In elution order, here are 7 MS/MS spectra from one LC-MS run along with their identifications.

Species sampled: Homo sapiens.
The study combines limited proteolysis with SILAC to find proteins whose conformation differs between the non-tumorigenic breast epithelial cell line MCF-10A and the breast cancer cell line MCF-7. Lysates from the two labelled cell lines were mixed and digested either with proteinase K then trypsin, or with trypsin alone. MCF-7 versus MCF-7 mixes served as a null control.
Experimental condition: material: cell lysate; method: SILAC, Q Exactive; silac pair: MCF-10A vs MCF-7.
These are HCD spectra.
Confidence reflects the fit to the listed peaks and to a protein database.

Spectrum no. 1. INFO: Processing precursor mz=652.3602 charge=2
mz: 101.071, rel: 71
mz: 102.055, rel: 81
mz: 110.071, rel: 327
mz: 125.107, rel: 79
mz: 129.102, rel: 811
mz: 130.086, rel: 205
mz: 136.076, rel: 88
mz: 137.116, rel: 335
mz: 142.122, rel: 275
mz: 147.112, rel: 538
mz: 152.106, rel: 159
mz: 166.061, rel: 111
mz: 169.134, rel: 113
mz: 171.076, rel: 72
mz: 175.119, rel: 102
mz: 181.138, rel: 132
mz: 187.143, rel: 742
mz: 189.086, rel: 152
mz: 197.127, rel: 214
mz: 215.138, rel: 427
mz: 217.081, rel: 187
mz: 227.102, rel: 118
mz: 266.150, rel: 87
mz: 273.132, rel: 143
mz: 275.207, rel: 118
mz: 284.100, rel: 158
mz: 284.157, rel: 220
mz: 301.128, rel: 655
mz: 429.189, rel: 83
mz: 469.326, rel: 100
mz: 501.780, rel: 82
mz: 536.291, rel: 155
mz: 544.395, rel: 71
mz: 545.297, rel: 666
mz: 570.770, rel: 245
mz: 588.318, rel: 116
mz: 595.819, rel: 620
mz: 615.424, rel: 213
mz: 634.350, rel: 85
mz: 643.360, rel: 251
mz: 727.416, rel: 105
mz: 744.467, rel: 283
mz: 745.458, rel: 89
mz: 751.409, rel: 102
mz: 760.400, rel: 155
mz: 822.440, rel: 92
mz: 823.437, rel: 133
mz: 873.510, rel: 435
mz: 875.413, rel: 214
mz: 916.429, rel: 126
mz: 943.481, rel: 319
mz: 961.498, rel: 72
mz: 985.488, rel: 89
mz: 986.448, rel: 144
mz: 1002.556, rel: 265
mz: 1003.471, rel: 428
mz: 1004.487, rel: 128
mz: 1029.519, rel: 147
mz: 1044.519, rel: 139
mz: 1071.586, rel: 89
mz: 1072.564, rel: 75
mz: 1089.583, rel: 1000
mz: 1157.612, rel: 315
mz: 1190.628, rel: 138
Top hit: LTSEEEARLKK
Confidence: 99%
Other possibilities: -
Matched intensity: 61% | Backbone bonds with an ion: 10 of 10 | Precursor neutral mass: 1302.706 Da
Peak labels: 1089.583 is y9+, 129.102 is y1-H2O+, 187.143 is a2+, 545.297 is y9++, 595.819 is y10++, 147.112 is y1+, 873.510 is y7+, 215.138 is b2+, 1157.612 is b10+, 744.467 is y6+, 1002.556 is y8+, 643.360 is precursor-H2O++, 284.157 is b3-H2O+, 197.127 is b2-H2O+, 615.424 is y5+, 130.086 is y1-NH3+, 217.081 is SE internal, 536.291 is y9-H2O++, 189.086 is TS internal, 1029.519 is b9+, 1190.628 is y10+, 916.429 is b8+, 275.207 is y2+, 469.326 is ARLK internal, 1071.586 is y9-H2O+, 501.780 is y8++, 102.055 is imm(E), 1072.564 is y9-NH3+, 171.076 is TS-H2O internal, 544.395 is y4+

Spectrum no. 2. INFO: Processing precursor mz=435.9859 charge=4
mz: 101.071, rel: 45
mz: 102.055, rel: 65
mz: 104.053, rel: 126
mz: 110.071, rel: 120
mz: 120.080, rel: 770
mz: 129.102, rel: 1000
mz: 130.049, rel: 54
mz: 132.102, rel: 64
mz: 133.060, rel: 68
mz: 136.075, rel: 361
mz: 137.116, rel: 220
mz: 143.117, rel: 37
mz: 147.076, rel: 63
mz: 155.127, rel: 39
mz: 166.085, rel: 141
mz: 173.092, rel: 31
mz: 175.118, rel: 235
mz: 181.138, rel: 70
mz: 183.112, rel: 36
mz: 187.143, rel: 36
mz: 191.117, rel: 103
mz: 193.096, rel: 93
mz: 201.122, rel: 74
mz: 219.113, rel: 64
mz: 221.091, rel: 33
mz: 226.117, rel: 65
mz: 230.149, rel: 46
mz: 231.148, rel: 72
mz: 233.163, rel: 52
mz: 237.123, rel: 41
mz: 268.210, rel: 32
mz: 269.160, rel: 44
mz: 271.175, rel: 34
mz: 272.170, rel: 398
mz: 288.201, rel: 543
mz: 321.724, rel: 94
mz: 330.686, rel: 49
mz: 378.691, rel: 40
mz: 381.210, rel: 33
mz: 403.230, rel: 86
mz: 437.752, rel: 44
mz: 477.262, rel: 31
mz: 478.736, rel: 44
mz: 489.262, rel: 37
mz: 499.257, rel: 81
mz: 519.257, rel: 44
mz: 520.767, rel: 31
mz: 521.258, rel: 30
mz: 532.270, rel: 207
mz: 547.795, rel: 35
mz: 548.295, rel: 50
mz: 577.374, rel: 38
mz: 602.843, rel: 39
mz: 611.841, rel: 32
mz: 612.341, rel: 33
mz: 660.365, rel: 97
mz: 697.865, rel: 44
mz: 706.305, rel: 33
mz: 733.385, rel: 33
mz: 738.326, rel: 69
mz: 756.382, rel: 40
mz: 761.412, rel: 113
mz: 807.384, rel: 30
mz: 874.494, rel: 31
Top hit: KFAGDKGYLTKEDLR
Confidence: 99%
Other possibilities: -
Matched intensity: 48% | Backbone bonds with an ion: 11 of 14 | Precursor neutral mass: 1739.914 Da
Peak labels: 120.080 is imm(F), 288.201 is y2+, 136.075 is imm(Y), 175.118 is y1+, 532.270 is y4+, 761.412 is y6+, 191.117 is FA-CO internal, 660.365 is y5+, 193.096 is GY-CO internal, 403.230 is y3+, 102.055 is imm(E), 219.113 is FA internal, 330.686 is y5++, 230.149 is TK internal, 437.752 is y7++, 519.257 is b5+, 697.865 is y12++, 489.262 is y13+++, 547.795 is y9++, 271.175 is y2-NH3+, 733.385 is y13++, 221.091 is GY internal, 612.341 is y10++ isotope, 381.210 is y6++, 611.841 is y10++, 874.494 is y7+

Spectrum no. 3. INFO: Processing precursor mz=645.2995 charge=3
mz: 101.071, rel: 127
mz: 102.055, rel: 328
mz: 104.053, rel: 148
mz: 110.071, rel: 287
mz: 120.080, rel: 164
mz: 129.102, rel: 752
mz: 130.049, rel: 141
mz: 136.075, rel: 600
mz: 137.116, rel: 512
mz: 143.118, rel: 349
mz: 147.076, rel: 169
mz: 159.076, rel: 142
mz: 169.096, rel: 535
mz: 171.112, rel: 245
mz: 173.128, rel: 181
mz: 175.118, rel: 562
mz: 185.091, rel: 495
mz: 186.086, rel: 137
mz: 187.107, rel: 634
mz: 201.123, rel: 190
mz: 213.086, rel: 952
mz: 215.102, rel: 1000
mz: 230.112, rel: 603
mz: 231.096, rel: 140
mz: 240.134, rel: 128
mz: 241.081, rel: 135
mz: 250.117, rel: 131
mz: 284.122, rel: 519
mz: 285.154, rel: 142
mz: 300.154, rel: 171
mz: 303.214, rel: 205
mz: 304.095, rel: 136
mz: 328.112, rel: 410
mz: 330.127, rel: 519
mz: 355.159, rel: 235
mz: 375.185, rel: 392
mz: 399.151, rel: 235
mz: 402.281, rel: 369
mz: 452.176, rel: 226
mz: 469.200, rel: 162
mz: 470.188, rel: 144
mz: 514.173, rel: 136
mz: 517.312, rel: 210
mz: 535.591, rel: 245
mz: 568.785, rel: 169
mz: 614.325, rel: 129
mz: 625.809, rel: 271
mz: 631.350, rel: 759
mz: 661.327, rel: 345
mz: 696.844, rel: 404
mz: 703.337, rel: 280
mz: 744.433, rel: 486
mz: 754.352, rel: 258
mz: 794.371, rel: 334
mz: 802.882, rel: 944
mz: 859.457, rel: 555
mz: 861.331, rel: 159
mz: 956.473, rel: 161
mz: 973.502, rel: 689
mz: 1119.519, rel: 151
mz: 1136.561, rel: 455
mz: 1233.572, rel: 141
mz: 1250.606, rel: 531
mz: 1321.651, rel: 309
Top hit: VDDPDAANYNDINDVKR
Confidence: 99%
Other possibilities: -
Matched intensity: 66% | Backbone bonds with an ion: 15 of 16 | Precursor neutral mass: 1932.877 Da
Peak labels: 215.102 is b2+, 213.086 is DP internal, 802.882 is y14++, 631.350 is y5+, 973.502 is y8+, 187.107 is a2+, 136.075 is imm(Y), 175.118 is y1+, 859.457 is y7+, 1250.606 is y10+, 284.122 is PDA internal, 330.127 is b3+, 185.091 is DP-CO internal, 744.433 is y6+, 1136.561 is y9+, 328.112 is DDP internal, 696.844 is y12++, 402.281 is y3+, 661.327 is y11++, 794.371 is y14-NH3++, 1321.651 is y11+, 625.809 is y10++, 754.352 is y13++, 535.591 is y14+++, 355.159 is PDAA internal, 399.151 is DPDA internal, 517.312 is y4+, 303.214 is y2+, 568.785 is y9++, 469.200 is PDAAN internal, 956.473 is y8-NH3+, 1233.572 is y10-NH3+, 186.086 is AN internal, 614.325 is y5-NH3+

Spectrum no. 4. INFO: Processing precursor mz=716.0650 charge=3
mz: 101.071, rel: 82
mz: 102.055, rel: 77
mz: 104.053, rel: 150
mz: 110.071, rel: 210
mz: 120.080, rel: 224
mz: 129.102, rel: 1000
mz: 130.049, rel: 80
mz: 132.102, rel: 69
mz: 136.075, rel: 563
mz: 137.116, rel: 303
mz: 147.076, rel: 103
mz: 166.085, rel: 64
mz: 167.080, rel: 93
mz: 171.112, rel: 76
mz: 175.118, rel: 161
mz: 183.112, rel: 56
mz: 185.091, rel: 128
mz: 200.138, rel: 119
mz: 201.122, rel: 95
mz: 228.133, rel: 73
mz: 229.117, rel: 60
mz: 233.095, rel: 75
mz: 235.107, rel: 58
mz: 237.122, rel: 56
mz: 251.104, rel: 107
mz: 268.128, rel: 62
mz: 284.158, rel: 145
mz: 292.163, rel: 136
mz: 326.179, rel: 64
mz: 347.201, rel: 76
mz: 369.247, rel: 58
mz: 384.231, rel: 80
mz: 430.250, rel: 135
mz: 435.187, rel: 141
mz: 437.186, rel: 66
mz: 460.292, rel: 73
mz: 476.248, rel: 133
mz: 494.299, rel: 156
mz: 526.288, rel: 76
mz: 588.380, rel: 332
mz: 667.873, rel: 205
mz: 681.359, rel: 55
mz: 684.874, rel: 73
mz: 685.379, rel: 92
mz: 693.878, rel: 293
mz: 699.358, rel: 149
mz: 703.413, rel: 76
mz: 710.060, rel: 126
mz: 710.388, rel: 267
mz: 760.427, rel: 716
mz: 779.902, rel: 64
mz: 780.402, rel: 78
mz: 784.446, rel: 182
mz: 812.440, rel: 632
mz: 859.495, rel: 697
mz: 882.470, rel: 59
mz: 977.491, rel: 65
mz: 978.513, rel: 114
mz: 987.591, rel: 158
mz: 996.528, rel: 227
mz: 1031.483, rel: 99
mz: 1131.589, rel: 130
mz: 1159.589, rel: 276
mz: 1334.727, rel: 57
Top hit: NIRMPSLPSYKVGDKIATR
Confidence: 99%
Other possibilities: -
Matched intensity: 67% | Backbone bonds with an ion: 12 of 18 | Precursor neutral mass: 2145.173 Da
Peak labels: 760.427 is y7+, 859.495 is y8+, 812.440 is b7+, 136.075 is imm(Y), 588.380 is y5+, 693.878 is b12++, 1159.589 is b10+, 710.388 is precursor-NH3+++, 996.528 is b9+, 667.873 is y12++, 784.446 is a7+, 175.118 is y1+, 987.591 is y9+, 494.299 is y9++, 104.053 is imm(M), 699.358 is b6+, 292.163 is YK internal, 430.250 is y8++, 476.248 is PSYK internal, 1131.589 is a10+, 185.091 is PS internal, 710.060 is precursor-H2O+++, 200.138 is a2+, 978.513 is b9-H2O+, 251.104 is SY internal, 201.122 is SL internal, 167.080 is PS-H2O internal, 685.379 is b12-H2O++ isotope, 384.231 is b3+, 780.402 is b14++ isotope, 347.201 is y3+, 703.413 is y6+, 228.133 is b2+, 684.874 is b12-H2O++, 779.902 is b14++, 1334.727 is y12+, 183.112 is SL-H2O internal

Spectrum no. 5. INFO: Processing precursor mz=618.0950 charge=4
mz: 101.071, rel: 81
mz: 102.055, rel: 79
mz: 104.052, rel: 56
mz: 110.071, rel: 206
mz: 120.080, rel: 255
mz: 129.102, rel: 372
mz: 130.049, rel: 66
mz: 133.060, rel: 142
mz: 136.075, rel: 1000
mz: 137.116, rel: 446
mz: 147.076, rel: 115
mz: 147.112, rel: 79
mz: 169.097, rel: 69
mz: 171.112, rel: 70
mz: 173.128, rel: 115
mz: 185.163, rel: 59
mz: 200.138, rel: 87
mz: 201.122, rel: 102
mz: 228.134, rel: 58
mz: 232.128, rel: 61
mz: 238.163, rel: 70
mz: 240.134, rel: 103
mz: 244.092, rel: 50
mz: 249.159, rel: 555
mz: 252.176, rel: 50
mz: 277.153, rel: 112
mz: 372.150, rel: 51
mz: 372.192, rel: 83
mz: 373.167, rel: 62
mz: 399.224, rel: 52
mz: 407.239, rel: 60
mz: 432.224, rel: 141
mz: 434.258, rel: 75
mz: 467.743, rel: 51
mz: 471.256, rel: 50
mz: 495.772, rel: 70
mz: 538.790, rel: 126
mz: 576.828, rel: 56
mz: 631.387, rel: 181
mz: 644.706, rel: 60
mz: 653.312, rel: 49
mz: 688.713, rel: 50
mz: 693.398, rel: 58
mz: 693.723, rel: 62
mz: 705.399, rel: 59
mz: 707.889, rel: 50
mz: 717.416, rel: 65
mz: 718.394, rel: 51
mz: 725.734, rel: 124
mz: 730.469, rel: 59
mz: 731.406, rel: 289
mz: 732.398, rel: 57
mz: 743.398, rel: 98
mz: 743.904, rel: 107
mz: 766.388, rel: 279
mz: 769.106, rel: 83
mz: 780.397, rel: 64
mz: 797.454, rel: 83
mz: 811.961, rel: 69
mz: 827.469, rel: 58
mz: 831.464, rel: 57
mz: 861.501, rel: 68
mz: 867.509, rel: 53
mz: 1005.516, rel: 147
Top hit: YLNEQVKAIKELGDHVTNLRK isolated at M+1
Confidence: 90%
Other possibilities: -
Matched intensity: 54% | Backbone bonds with an ion: 12 of 20 | Precursor neutral mass: 2468.351 Da (M+1 peak)
Peak labels: 136.075 is imm(Y), 249.159 is a2+, 129.102 is y1-H2O+, 731.406 is y19+++, 110.071 is imm(H), 631.387 is y5+, 173.128 is VT-CO internal, 277.153 is b2+, 743.904 is b13++, 201.122 is VT internal, 200.138 is y3-NH3++, 797.454 is y14++, 769.106 is y20+++, 101.071 is imm(Q), 102.055 is imm(E), 147.112 is y1+, 434.258 is y7++, 171.112 is LG internal, 861.501 is y15++, 705.399 is y12++, 730.469 is y6+, 693.398 is y18+++, 228.134 is LN internal, 576.828 is y10++, 867.509 is y7+, 372.150 is NEQ internal, 244.092 is NE internal

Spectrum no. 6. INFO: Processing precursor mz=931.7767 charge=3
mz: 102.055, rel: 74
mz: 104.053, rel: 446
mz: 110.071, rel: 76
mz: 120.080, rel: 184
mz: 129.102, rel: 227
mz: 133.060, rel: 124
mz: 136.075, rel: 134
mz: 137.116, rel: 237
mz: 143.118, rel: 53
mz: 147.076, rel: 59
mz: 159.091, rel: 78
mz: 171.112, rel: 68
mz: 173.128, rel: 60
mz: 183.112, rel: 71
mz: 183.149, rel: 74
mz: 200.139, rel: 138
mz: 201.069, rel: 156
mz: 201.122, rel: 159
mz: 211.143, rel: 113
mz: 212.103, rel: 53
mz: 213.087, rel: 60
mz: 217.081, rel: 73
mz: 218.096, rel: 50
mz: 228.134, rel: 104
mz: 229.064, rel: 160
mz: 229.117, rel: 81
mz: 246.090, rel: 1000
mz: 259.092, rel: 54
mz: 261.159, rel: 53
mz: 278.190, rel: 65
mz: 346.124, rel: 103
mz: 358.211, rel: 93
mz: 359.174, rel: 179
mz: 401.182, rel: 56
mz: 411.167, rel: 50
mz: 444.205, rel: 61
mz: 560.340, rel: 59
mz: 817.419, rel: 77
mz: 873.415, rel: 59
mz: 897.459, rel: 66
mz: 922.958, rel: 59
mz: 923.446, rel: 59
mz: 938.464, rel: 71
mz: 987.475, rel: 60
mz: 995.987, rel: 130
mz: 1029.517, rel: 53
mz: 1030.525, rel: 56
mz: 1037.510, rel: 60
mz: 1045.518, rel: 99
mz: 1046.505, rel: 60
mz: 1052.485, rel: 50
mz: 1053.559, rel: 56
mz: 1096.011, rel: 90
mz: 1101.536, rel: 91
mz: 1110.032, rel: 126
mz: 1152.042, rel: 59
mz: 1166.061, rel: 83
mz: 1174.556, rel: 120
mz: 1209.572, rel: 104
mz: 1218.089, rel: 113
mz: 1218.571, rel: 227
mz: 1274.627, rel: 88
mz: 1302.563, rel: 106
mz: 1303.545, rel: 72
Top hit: MNLSEEVDLEDYVARPDKISGADIN
Confidence: 90%
Other possibilities: -
Matched intensity: 62% | Backbone bonds with an ion: 10 of 24 | Precursor neutral mass: 2792.308 Da
Peak labels: 246.090 is b2+, 104.053 is imm(M), 359.174 is b3+, 229.064 is b2-NH3+, 201.122 is LS internal, 136.075 is imm(Y), 995.987 is y18++, 1110.032 is y20++, 133.060 is y1+, 1174.556 is y21++, 1218.089 is y22++, 228.134 is y2-H2O+, 1209.572 is y22-NH3++, 346.124 is SEE internal, 1045.518 is y19++, 1101.536 is y20-NH3++, 1274.627 is y23++, 1166.061 is y21-NH3++, 229.117 is y2-NH3+, 817.419 is y15++, 102.055 is imm(E), 217.081 is SE internal, 183.112 is LS-H2O internal, 938.464 is y17++, 171.112 is VA internal, 444.205 is NLSE internal, 173.128 is LS-CO internal, 213.087 is PD internal, 987.475 is y18-NH3++, 873.415 is y16-NH3++, 1030.525 is y10+ isotope, 259.092 is EE internal, 143.118 is VA-CO internal, 1029.517 is y10+, 218.096 is a2+

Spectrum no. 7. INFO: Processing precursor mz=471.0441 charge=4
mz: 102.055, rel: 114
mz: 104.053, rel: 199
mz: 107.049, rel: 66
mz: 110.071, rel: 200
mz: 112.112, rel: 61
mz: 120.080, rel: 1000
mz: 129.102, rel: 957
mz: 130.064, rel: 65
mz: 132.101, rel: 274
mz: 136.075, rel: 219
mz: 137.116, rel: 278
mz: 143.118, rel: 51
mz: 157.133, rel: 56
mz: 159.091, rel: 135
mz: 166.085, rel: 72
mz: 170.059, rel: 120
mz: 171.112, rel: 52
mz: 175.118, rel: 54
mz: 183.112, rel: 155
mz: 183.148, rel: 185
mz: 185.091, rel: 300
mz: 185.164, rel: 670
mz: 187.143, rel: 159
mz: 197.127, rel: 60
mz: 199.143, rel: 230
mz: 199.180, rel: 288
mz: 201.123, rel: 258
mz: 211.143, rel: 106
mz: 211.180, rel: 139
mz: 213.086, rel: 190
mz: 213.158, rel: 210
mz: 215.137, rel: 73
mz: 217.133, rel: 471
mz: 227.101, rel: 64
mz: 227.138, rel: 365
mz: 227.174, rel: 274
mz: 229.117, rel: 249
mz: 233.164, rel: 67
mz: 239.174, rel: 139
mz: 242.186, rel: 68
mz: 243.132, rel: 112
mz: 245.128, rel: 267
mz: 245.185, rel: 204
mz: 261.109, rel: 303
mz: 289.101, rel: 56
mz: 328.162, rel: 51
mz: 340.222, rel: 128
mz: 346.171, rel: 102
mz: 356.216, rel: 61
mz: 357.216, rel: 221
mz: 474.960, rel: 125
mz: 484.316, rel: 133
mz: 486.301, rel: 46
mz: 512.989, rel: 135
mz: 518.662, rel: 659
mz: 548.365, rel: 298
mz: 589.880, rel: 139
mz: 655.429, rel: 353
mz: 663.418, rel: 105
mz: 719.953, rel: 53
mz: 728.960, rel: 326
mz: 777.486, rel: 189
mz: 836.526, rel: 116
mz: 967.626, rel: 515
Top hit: VLDPFTIKPLDRKLIL
Confidence: 99%
Other possibilities: -
Matched intensity: 39% | Backbone bonds with an ion: 8 of 15 | Precursor neutral mass: 1880.147 Da
Peak labels: 120.080 is imm(F), 185.164 is a2+, 518.662 is y13+++, 967.626 is y8+, 655.429 is y11++, 728.960 is y12++, 548.365 is y9++, 132.101 is y1+, 227.174 is y2-H2O+, 213.158 is b2+, 245.185 is y2+, 777.486 is y13++, 484.316 is y8++, 719.953 is y12-H2O++